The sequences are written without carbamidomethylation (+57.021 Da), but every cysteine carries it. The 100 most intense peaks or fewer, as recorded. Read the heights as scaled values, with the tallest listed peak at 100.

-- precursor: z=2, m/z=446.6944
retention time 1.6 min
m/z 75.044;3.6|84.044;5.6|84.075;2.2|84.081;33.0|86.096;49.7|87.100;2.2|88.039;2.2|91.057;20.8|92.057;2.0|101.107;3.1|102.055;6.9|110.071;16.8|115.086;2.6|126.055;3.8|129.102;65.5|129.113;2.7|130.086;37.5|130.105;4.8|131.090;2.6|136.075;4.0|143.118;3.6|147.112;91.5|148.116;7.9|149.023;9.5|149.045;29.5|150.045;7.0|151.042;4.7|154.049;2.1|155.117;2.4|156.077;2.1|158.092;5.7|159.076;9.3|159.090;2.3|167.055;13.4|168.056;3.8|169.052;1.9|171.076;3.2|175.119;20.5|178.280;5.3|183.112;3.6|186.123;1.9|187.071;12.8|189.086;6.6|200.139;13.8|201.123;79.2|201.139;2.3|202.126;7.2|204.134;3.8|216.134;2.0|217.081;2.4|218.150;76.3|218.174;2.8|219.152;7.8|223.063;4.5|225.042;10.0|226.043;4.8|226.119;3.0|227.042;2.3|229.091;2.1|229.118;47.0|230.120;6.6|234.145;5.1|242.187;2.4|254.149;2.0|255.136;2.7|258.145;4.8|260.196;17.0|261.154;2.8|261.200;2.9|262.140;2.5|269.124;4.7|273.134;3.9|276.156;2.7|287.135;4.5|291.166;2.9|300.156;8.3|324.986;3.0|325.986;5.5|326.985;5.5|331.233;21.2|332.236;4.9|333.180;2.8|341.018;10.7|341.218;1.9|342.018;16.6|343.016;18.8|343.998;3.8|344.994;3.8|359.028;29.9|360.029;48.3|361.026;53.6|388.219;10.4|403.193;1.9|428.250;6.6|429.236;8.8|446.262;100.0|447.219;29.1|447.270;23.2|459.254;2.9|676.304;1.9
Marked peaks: y1 (147.112); y2 (234.145); y3 (291.166); y4 (388.219); y5 (459.254); y7 (676.304); b2 (217.081); y1-H2O (129.102); y1-NH3 (130.086); y2-H2O (216.134); a2 (189.086); imm(E-H2O) (84.044); imm(K-NH3) (84.081); imm(K) (101.107); imm(E) (102.055); y1-H2O+i (130.105); y1-NH3+i (131.090); y1+i (148.116)
Rank 1: SEGCAPGSK - moderate

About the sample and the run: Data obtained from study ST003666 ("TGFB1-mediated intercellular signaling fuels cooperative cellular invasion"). Source species: Homo sapiens. Experimental condition: material: conditioned medium; strain: leader subpopulation. Proteins were proteolysed with trypsin. The fragmentation method was HCD, and the measurements were made on Thermo Orbitrap Fusion Lumos Tribrid.